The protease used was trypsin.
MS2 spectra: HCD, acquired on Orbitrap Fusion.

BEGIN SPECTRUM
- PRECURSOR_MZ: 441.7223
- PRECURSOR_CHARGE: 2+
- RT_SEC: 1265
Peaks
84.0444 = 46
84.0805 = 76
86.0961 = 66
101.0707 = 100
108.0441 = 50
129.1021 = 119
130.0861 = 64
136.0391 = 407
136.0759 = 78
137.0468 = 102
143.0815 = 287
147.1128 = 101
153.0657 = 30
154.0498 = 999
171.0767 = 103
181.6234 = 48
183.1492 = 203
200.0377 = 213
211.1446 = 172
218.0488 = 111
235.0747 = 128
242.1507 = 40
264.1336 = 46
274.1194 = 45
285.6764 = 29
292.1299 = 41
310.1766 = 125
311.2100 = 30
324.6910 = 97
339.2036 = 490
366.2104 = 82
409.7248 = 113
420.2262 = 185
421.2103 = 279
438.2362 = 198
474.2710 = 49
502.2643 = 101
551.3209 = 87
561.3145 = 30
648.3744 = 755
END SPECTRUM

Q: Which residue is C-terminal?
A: Lysine, K.

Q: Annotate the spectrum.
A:
147.11 → y(1)+
310.18 → y(2)+
438.24 → y(3)+
551.32 → y(4)+
648.37 → y(5)+
324.69 → y(5)++
235.07 → b(2)+
129.10 → y(1)-H2O+
130.09 → y(1)-NH3+
420.23 → y(3)-H2O+
421.21 → y(3)-NH3+
171.08 → b(2)-CH4SO+
409.72 → p-CH4SO++
339.20 → int. PIQ
502.26 → int. PIQY
84.04 → immonium Q-NH3
84.08 → immonium K-NH3
86.10 → immonium L/I
101.07 → immonium Q
136.08 → immonium Y

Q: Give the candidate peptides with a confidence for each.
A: SM[+15.9949]PIQYK
Reliability: 0.99